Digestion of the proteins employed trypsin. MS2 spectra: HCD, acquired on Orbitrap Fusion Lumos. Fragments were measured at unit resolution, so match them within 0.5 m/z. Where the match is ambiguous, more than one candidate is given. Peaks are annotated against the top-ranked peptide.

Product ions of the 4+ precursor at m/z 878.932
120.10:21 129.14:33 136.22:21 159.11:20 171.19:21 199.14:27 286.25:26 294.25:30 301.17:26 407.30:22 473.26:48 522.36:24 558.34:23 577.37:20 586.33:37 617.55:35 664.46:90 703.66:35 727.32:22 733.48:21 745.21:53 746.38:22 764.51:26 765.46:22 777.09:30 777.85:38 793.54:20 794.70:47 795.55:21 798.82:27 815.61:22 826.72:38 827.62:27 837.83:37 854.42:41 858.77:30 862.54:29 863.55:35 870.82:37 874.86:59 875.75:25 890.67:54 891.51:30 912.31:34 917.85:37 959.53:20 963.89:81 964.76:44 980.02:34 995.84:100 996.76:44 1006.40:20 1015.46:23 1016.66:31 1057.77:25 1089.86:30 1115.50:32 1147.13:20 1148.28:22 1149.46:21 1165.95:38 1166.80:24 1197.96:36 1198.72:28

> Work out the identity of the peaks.
| m/z | ion |
|---|---|
| 120.10 | imm(F) |
| 136.22 | imm(Y) |
| 159.11 | imm(W) |
| 171.19 | a2+ |
| 199.14 | b2+ |
| 286.25 | b3+ |
| 577.37 | b5+ |
| 617.55 | y11++ |
| 777.09 | y14++ |
| 798.82 | y22+++ |
| 826.72 | y15++ |
| 890.67 | y16++ |
| 917.85 | y25+++ |
| 995.84 | y18++ |
| 1006.40 | b8+ |
| 1057.77 | b28+++ or y9-H2O+ |
| 1089.86 | y20++ |
| 1147.13 | y21++ |
| 1197.96 | y22++ |

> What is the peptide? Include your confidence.
* TPSYQWQDITDSTPLKVM[Oxidation]GDSATFTINRPAR, probability 99%

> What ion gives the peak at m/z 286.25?
m/z 286.25 = b3+; the first 3 residues (TPS), charge 1+.

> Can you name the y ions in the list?
y11, y14, y15, y16, y18, y20, y21, y22 and y25.